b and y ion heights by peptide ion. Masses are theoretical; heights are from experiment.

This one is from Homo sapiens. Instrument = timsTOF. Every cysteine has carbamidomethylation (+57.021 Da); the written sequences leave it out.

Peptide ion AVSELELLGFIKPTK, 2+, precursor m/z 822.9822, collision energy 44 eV
248.160	24	y2
258.145	13	b3
345.213	100	y3
387.187	55	b4
473.308	49	y4
500.271	18	b5
586.392	26	y5
629.314	56	b6
733.461	22	y6
742.398	39	b7
790.482	74	y7
855.482	42	b8
903.566	30	y8
912.504	4	b9
1016.650	33	y9
1059.572	25	b10
1145.693	19	y10
1258.777	19	y11
1300.751	19	b12
1474.852	15	y13

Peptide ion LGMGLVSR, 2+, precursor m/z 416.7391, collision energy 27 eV
359.175	52	b4
361.219	21	y3
531.325	56	y5
571.327	43	b6
662.365	75	y6
719.387	100	y7

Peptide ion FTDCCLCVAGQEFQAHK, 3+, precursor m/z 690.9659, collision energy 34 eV
355.209	100	y3
472.733	45	y8++
483.267	35	y4
508.251	14	y9++
524.181	26	b4
630.336	41	y5
684.212	28	b5
694.343	50	y12++
759.378	12	y6
774.358	23	y13++
797.296	50	b6
854.374	75	y14++
887.437	73	y7
911.887	52	y15++
944.458	50	y8
957.326	17	b7
1015.496	34	y9
1056.395	25	b8
1114.564	22	y10
1274.595	18	y11

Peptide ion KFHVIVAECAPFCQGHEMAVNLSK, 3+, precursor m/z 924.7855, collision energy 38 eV
413.230	53	b3
512.298	37	b4
514.763	58	y9++
543.274	62	y10++
560.340	46	y5
607.303	100	y11++
625.382	41	b5
762.418	32	y7
795.488	31	b7
809.379	42	y14++
891.460	85	y8
924.530	21	b8
941.448	54	b16++
1074.487	53	y19++
1085.541	37	y10
1131.029	40	y20++
1156.542	50	b20++
1213.564	48	b21++
1322.627	33	y23++

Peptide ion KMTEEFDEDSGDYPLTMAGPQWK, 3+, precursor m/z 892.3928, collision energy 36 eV
558.303	34	y4
563.224	100	b9++
564.797	60	y10++
615.325	47	y5
619.276	70	b5
646.329	47	y11++
686.362	42	y6
692.764	55	b12++
774.296	21	b13++
775.869	50	y14++
817.403	52	y7
881.371	43	b7
918.450	26	y8
1010.414	52	b8
1030.927	76	b18++
1031.534	7	y9
1125.440	31	b9
1128.587	28	y10
1269.494	24	b11
1384.521	7	b12
1547.584	49	b13

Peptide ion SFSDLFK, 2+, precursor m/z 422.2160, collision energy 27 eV
294.181	100	y2
407.265	49	y3
437.167	47	b4
522.292	48	y4
609.324	41	y5
756.393	8	y6

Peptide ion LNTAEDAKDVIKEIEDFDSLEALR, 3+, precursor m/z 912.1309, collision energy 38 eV
329.182	54	b3
488.283	7	y4
529.262	95	b5
714.372	26	b13++
715.326	46	b7
770.914	64	b14++
782.896	17	y13++
803.426	41	y7
835.436	100	b15++
950.494	74	y8
958.448	43	b9
966.483	54	b17++
1023.997	66	b18++
1057.516	65	b10
1065.521	38	y9
1168.087	76	y20++
1194.564	42	y10
1254.129	34	y22++
1307.648	23	y11